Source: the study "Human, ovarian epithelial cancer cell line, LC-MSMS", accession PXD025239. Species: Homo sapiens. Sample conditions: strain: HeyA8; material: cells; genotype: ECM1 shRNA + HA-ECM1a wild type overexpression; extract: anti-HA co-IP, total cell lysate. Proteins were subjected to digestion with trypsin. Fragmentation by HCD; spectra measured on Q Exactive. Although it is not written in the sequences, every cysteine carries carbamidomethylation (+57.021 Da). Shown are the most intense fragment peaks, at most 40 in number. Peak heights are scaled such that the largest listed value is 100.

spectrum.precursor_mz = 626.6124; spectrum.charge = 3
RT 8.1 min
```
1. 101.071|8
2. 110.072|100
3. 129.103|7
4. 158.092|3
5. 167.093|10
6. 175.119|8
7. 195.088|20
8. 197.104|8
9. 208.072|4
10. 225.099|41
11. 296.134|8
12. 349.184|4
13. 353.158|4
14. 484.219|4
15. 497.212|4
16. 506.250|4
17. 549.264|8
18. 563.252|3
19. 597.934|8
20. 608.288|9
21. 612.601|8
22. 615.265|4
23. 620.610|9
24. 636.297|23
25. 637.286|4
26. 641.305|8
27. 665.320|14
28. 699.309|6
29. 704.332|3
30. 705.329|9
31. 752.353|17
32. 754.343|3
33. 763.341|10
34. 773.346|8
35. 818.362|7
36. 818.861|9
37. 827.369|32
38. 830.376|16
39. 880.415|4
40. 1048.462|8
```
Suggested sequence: SHQEDRASHGHSAESSR
Match confidence: confident
Close rivals: -
PTMs: none | Elemental formula: C72H112N30O30 | Backbone bonds with an ion: 11 of 16 | Source protein: Filaggrin (FLG, P20930) | Protein's organism: Homo sapiens | Order taken from the database: S1-H2, E4-D5, A7-S8, A13-E14
Annotated peaks:
101.071 → immonium Q
110.072 → immonium H
158.092 → y1-NH3
167.093 → int. HG-CO
175.119 → y1
195.088 → int. HG
197.104 → a2
225.099 → b2
296.134 → int. ASH
349.184 → y3
353.158 → b3
484.219 → y9++
549.264 → y5
563.252 → y11++
620.610 → parent-H2O+++
636.297 → y6
641.305 → y12++
754.343 → y14-H2O++
763.341 → y14++
773.346 → y7
818.362 → y15-H2O++
818.861 → y15-NH3++
827.369 → y15++
830.376 → y8
1048.462 → b9